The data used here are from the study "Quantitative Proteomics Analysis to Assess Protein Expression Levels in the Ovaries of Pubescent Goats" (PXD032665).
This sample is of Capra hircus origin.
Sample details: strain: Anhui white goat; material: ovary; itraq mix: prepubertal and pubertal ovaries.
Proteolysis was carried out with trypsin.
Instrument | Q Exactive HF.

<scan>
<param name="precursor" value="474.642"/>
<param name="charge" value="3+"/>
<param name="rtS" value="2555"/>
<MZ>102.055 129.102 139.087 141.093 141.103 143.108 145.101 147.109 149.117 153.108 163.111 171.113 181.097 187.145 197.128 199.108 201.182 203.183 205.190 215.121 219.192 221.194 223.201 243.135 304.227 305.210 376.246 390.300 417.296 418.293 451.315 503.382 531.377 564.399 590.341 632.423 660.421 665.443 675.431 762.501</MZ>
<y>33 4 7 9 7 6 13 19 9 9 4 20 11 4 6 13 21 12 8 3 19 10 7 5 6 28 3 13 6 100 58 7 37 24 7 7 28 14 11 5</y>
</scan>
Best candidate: [+304.2054]-ILEPTLK[+304.2054]
ID confidence: secure, 99%
Close rivals: none
Mods: an iTRAQ 8-plex tag on the N-terminus and an iTRAQ 8-plex tag on K7 | Intensity explained: 66% | Cleavages seen: 6 of 6 | Source protein: Vitamin D-binding protein (GC, A0A8C2RP84) | Protein positions: 386-392 | Taxon: Capra hircus | Measured neutral mass: 1420.904 Da
Ions assigned: 102.055 (imm(E)), 171.113 (int. PT-CO), 181.097 (int. PT-H2O), 199.108 (int. PT), 243.135 (int. LE), 305.210 (cleaved tag), 390.300 (a1+), 418.293 (b1+), 451.315 (y1+), 503.382 (a2+), 531.377 (b2+), 564.399 (y2+), 632.423 (a3+), 660.421 (b3+), 665.443 (y3+), 762.501 (y4+)